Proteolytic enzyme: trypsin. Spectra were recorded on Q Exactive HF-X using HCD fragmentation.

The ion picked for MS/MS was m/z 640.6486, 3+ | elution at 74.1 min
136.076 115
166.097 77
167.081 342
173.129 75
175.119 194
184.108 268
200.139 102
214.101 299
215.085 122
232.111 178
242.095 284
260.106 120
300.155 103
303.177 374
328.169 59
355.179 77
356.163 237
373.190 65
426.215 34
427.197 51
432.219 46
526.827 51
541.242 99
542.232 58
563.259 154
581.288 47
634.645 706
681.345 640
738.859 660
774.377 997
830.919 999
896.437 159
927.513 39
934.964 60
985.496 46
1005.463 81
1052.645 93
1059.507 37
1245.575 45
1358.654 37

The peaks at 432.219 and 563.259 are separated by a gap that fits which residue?
The distance between the peaks is 131.040, which fits the residue mass of methionine (M), 131.040.

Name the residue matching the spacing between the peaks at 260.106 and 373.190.
Gap 113.084: leucine or isoleucine (L/I), residue mass 113.084.

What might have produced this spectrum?
QMLADISRLEAEMEQR 99%

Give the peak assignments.
175.119 (y1) | 303.177 (y2) | 432.219 (y3) | 563.259 (y4) | 1005.463 (y8) | 581.288 (y9(2+)) | 681.345 (y11(2+)) | 738.859 (y12(2+)) | 774.377 (y13(2+)) | 830.919 (y14(2+)) | 896.437 (y15(2+)) | 260.106 (b2) | 373.190 (b3) | 242.095 (b2-18) | 355.179 (b3-18) | 356.163 (b3-17) | 426.215 (b4-18) | 427.197 (b4-17) | 541.242 (b5-18) | 542.232 (b5-17) | 232.111 (a2) | 634.645 (prec-18(3+)) | 300.155 (int LAD)